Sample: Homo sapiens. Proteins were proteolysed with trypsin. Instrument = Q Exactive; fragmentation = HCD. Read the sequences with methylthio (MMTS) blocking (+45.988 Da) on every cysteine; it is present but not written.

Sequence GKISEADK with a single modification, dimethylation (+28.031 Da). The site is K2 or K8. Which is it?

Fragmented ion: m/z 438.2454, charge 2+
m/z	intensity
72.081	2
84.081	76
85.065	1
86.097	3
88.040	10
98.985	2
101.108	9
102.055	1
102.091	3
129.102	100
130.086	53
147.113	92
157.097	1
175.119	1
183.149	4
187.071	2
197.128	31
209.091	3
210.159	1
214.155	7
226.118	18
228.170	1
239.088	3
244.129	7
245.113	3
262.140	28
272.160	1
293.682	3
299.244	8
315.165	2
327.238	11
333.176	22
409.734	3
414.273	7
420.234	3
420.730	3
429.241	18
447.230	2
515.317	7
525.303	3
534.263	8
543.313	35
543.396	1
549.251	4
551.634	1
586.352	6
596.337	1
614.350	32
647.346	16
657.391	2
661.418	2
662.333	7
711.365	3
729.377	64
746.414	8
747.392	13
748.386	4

Modification at K2 explains y1 at 147.113, b5 at 543.313 and b7 at 729.377; modification at K8 does not. The modification resides on K2; written in full, GK(me2)ISEADK.

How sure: good, 90%
Interpreted peaks: 147.11 is y1, 262.14 is y2, 333.18 is y3, 549.25 is y5, 662.33 is y6, 409.73 is y7^2, 214.16 is b2, 327.24 is b3, 414.27 is b4, 543.31 is b5, 272.16 is b5^2, 614.35 is b6, 729.38 is b7, 129.10 is y1-H2O, 130.09 is y1-NH3, 244.13 is y2-H2O, 245.11 is y2-NH3, 315.17 is y3-H2O, 197.13 is b2-NH3, 525.30 is b5-H2O, 596.34 is b6-H2O, 711.37 is b7-H2O, 299.24 is a3, 515.32 is a5, 586.35 is a6, 429.24 is parent-H2O^2, 187.07 is int(AD), 84.08 is K-NH3 immonium, 86.10 is L/I immonium, 88.04 is D immonium, 101.11 is K immonium, 102.06 is E immonium